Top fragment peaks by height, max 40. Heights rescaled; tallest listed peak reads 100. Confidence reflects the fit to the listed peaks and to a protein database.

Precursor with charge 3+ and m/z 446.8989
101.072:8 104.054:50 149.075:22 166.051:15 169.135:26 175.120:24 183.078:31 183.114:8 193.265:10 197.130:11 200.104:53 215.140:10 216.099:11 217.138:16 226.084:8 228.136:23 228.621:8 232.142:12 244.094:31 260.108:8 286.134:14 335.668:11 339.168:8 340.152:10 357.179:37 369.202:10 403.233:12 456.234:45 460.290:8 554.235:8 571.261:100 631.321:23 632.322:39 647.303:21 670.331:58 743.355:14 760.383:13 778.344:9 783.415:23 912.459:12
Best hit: AQLNELVN(+0.98)SHGR
Match probability: 0.99
Molecular formula: C55H91N19O20 | Explained intensity: 62% | Cleavages seen: 9 of 11 | Protein: Envoplakin (EVPL, Q92817) | Position in protein: 1275-1286 | Species: Homo sapiens
Matched peaks:
y1	175.12
y2	232.14
y3	369.20
y4	456.23
y4 2+	228.62
y5	571.26
y5 2+	286.13
y6	670.33
y6 2+	335.67
y7	783.42
y8	912.46
b2	200.10
y5-NH3	554.24
b2-NH3	183.08
internal NE-CO	216.10
internal NE-H2O	226.08
internal LN	228.14
internal NE	244.09
internal LNE-H2O	339.17
internal LNE	357.18
imm Q	101.07

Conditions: The sample was obtained from Homo sapiens. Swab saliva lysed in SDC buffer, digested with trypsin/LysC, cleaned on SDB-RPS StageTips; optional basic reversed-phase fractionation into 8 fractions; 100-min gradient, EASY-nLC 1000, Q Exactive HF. The protease here was trypsin. Fragmentation was carried out by HCD.